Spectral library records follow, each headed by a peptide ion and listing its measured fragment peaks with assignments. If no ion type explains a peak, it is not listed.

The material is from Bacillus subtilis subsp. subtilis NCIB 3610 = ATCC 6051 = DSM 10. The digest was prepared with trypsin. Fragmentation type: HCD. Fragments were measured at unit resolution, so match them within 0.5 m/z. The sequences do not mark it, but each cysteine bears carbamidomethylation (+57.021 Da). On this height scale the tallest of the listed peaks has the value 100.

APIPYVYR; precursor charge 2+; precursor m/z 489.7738
282.22 5 b3
321.14 2 y2-NH3
338.22 2 y2
349.30 21 y5²⁺
437.19 6 y3
600.20 8 y4
601.23 2 y4 M+1
680.24 4 y5-NH3
697.25 100 y5
698.26 23 y5 M+1
810.34 11 y6
811.41 4 y6 M+1
907.42 2 y7
Match probability: 99%

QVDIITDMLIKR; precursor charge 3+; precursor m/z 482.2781
211.10 10 b2-NH3
303.22 15 y2
330.77 34 y8³⁺ or y5²⁺
368.17 7 y9³⁺
388.45 17 y6²⁺
416.23 34 y3
417.25 7 y3 M+1
438.74 100 y7²⁺
476.51 91 precursor-H2O³⁺
495.45 77 y8²⁺
529.32 31 y4
530.32 7 y4 M+1
552.04 15 y9²⁺
609.41 38 y10²⁺
660.33 26 y5
661.28 7 y5 M+1
767.30 17 b7-H2O
775.39 34 y6
776.43 10 y6 M+1
876.45 45 y7
877.48 18 y7 M+1
989.56 13 y8
Match probability: 99%

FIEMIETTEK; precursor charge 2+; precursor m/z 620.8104
233.20 100 a2
243.21 8 b2-H2O
258.15 3 y2-H2O
261.13 29 b2
276.20 4 y2
377.17 9 y3
390.11 11 b3
391.08 2 b3 M+1
478.11 16 y4
479.25 4 y4 M+1
503.10 3 b4-H2O
521.04 3 b4
589.16 5 y5-H2O
607.25 15 y5
608.18 3 y5 M+1
720.27 16 y6
721.28 5 y6 M+1
851.30 19 y7
852.32 6 y7 M+1
962.42 10 y8-H2O
963.50 4 y8-H2O M+1
980.39 53 y8
981.47 21 y8 M+1
1093.48 4 y9
Match probability: 99%

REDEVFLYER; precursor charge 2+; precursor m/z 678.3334
269.17 29 b2-NH3
286.10 19 b2
287.01 35 y2-NH3
304.14 22 y2
384.10 27 b3-NH3
401.15 100 b3
450.23 32 y3-NH3
513.18 19 b4-NH3
530.22 29 b4
629.18 42 b5
727.38 23 y5
776.31 54 b6
826.32 29 y6
889.41 51 b7
955.39 58 y7
956.32 26 y7 M+1
1052.45 20 b8
1070.41 26 y8
1181.48 38 b9
1199.54 44 y9
Match probability: 99%